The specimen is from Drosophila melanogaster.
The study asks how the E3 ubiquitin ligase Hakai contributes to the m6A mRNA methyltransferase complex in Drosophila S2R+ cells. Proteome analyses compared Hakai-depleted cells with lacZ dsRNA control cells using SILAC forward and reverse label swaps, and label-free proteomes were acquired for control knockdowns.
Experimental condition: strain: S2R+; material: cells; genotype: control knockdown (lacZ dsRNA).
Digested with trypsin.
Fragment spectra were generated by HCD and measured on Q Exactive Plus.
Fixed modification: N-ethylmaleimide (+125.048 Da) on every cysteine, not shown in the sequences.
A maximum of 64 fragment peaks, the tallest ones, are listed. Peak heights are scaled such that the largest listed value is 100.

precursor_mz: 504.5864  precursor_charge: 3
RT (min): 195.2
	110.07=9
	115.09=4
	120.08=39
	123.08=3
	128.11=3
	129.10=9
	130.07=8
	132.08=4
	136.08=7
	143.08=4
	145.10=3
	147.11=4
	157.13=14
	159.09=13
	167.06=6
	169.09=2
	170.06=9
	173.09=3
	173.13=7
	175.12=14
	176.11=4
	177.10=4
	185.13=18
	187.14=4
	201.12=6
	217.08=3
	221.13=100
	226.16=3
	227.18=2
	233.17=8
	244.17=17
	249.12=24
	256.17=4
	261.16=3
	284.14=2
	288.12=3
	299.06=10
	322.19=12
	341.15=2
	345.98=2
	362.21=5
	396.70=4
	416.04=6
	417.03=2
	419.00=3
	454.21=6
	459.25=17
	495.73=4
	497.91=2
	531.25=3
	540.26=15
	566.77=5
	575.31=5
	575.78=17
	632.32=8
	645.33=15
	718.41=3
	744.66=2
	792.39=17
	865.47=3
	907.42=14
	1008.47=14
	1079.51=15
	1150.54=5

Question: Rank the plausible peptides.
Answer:
1. TFLAATDFWHFR, probability 99%

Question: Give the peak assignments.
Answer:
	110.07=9 imm. H
	115.09=4 AA-CO internal
	120.08=39 imm. F
	123.08=3 n/a
	128.11=3 n/a
	129.10=9 n/a
	130.07=8 n/a
	132.08=4 n/a
	136.08=7 n/a
	143.08=4 AA internal
	145.10=3 AT-CO internal
	147.11=4 n/a
	157.13=14 LA-CO internal
	159.09=13 imm. W
	167.06=6 n/a
	169.09=2 n/a
	170.06=9 n/a
	173.09=3 AT internal
	173.13=7 n/a
	175.12=14 y1
	176.11=4 n/a
	177.10=4 n/a
	185.13=18 LA internal
	187.14=4 n/a
	201.12=6 n/a
	217.08=3 TD internal
	221.13=100 a2
	226.16=3 n/a
	227.18=2 n/a
	233.17=8 FL-CO internal
	244.17=17 n/a
	249.12=24 b2
	256.17=4 LAA internal
	261.16=3 FL internal
	284.14=2 n/a
	288.12=3 ATD internal
	299.06=10 n/a
	322.19=12 y2
	341.15=2 n/a
	345.98=2 n/a
	362.21=5 b3
	396.70=4 y5^2
	416.04=6 n/a
	417.03=2 n/a
	419.00=3 n/a
	454.21=6 y6^2
	459.25=17 y3
	495.73=4 y7-H2O^2
	497.91=2 n/a
	531.25=3 y8-H2O^2
	540.26=15 y8^2
	566.77=5 y9-H2O^2
	575.31=5 n/a
	575.78=17 y9^2
	632.32=8 y10^2
	645.33=15 y4
	718.41=3 n/a
	744.66=2 n/a
	792.39=17 y5
	865.47=3 n/a
	907.42=14 y6
	1008.47=14 y7
	1079.51=15 y8
	1150.54=5 y9

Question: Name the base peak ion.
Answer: m/z 221.13 is assigned as a2, that is, the first 2 residues (TF), charge 1+, minus CO.

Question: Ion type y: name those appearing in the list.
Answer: y1, y2, y3, y4, y5, y6, y7, y8, y9 and y10.